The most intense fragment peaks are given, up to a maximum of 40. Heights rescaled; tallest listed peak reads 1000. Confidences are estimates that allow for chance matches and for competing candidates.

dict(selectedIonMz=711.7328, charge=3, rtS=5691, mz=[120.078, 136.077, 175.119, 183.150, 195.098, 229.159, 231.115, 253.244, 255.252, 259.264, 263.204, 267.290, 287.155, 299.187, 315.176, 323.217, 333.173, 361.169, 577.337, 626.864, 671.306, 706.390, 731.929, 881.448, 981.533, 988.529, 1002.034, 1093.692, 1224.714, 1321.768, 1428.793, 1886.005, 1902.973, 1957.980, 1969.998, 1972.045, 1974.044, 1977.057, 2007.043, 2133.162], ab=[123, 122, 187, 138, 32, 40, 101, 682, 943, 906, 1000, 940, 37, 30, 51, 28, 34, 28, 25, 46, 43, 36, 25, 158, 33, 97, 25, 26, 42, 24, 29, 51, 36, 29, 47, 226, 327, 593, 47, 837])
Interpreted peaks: [(175.12, "y1 +R"), (671.31, "y5"), (881.45, "y7 +PL"), (706.39, "b3 +[+304.2071]-C[+57.0215]IQ"), (626.86, "b5(2+) +NK[+304.2071]"), (731.93, "b7(2+) +PL"), (2133.16, "parent"), (120.08, "imm(F)"), (136.08, "imm(Y)")]
Best match: [+304.2071]-C[+57.0215]IQNK[+304.2071]PLYFADR
Confidence: weak, 55%
Not ruled out: none
Neutral mass: 2132.177 Da

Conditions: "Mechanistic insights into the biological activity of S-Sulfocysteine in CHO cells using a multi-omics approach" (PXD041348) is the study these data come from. Organism of origin: Cricetulus griseus. Experimental condition: run type: fraction series; strain: CHO-K1 GS; material: cells; extract: tryptic peptides, high pH reversed-phase fraction; fraction: fraction 4. Digestion: trypsin. Instrument used: timsTOF Pro.